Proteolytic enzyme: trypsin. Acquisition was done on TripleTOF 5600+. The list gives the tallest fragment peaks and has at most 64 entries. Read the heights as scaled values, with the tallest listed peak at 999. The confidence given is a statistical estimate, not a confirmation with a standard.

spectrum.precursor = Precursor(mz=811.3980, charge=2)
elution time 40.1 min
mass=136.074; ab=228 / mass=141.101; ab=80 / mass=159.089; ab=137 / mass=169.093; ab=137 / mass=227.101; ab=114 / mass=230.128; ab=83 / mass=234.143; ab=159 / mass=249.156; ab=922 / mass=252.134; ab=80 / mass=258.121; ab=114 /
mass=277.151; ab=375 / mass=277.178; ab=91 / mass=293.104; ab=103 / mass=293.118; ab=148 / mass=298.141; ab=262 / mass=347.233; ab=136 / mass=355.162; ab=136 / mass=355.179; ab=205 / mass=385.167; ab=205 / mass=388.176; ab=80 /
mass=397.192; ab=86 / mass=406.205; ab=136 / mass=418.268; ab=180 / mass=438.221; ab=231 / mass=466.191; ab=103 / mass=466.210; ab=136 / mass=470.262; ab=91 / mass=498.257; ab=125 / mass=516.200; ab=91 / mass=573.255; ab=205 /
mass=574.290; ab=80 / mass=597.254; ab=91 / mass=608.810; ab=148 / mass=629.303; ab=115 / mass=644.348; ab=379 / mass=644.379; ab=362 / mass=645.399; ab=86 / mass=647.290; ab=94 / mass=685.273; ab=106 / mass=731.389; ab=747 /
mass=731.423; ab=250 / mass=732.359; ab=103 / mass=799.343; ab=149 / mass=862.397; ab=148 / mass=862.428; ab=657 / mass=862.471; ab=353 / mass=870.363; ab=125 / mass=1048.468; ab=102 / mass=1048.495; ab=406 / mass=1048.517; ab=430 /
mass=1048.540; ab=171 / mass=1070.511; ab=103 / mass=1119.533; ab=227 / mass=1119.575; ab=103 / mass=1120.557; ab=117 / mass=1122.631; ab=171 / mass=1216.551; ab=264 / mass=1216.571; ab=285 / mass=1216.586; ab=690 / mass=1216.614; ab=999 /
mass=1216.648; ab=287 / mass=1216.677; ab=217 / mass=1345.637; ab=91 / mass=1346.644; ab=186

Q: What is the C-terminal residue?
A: Lysine, K.

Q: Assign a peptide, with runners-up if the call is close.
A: IYEPAWMSPEALSK
Confidence: very strong

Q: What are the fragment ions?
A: y2 = 234.143 | y3 = 347.233 | y4 = 418.268 | y7 = 731.389 | y8 = 862.428 | y9 = 1048.517 | y10 = 1119.533 | y11 = 1216.614 | y11^2 = 608.810 | y12 = 1345.637 | b2 = 277.151 | b3 = 406.205 | b5 = 574.290 | a2 = 249.156 | internal EPA = 298.141 | internal PAW = 355.179 | internal PEALS = 498.257 | internal PAWMS = 573.255 | immonium Y = 136.074

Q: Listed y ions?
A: y2, y3, y4, y7, y8, y9, y10, y11 and y12.

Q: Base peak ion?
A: The annotation at m/z 1216.614 is y11, which stands for the last 11 residues (PAWMSPEALSK), charge 1+.

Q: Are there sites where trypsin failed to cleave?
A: None were missed.